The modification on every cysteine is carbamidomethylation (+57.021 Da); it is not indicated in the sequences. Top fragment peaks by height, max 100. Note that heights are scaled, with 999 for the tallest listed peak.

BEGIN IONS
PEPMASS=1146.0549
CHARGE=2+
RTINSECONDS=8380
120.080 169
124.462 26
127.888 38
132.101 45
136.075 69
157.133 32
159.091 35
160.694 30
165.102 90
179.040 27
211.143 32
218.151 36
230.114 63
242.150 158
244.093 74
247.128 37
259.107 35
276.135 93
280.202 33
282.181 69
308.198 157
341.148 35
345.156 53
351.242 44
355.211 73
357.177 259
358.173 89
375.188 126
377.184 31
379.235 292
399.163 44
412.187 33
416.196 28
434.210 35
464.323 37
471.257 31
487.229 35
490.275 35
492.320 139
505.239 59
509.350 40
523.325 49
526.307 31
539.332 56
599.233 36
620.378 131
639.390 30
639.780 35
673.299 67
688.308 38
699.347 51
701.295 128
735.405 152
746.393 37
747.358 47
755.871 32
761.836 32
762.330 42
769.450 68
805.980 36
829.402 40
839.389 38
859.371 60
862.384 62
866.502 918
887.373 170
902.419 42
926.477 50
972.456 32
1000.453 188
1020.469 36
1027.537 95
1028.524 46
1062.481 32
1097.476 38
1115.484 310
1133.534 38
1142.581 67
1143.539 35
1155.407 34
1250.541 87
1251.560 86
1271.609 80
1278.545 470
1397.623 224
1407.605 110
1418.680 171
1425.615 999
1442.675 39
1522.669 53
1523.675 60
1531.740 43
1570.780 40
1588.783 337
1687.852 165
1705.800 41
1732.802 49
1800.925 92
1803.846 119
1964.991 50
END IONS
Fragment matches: 120.080 is Imm-F | 132.101 is y1 | 136.075 is Imm-Y | 159.091 is Imm-W | 211.143 is internal PL | 242.150 is internal IQ | 244.093 is internal QD | 247.128 is y2 | 282.181 is internal PLA | 308.198 is internal PPL | 357.177 is y3-18 | 375.188 is y3 | 379.235 is internal PPLA | 492.320 is internal PPLAI | 523.325 is internal PLAIQ | 620.378 is internal PPLAIQ | 639.780 is b10^2+ | 673.299 is a6 | 701.295 is b6 | 761.836 is b12^2+ | 769.450 is y7 | 859.371 is a7 | 866.502 is y8 | 887.373 is b7 | 902.419 is b15^2+ | 972.456 is a8 | 1000.453 is b8 | 1097.476 is b9-18 | 1115.484 is b9 | 1278.545 is b10 | 1397.623 is a11 | 1407.605 is b11-18 | 1425.615 is b11 | 1522.669 is b12 | 1523.675 is b12 13C | 1732.802 is b14 | 1803.846 is b15
Best match: FSEAEHWLDYFPPLAIQDL - near certain, 99%
Formula: C110H151N23O31 | Error: +0.3 ppm | Share of listed intensity explained: 63% | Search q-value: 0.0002 | Source protein: Leucine--tRNA ligase, cytoplasmic (LARS1, Q9P2J5) | Protein positions: 174-192 | Protein's organism: Homo sapiens | Order not fixed by the main ion series: F1-H6, P13-L14

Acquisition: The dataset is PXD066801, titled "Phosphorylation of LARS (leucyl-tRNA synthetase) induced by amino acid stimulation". The material is from Homo sapiens. The study asks which post-translational modifications leucyl-tRNA synthetase (LARS) acquires when cells are stimulated with amino acids, linked to its lysosomal, mTORC1-activating role. FLAG-tagged LARS expressed in HEK293T cells was affinity-purified after 24 h amino acid starvation or after 1 h amino acid restimulation, and the LARS gel band was analysed for phosphorylation. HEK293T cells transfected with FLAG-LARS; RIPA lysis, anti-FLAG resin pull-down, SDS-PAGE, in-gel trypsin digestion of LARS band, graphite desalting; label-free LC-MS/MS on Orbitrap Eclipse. Experimental condition: strain: HEK293T; material: cells; genotype: overexpression of FLAG-tagged LARS; extract: anti-FLAG affinity purification, in-gel digest of LARS band. The digest was prepared with trypsin. The instrument in this experiment was Orbitrap Eclipse.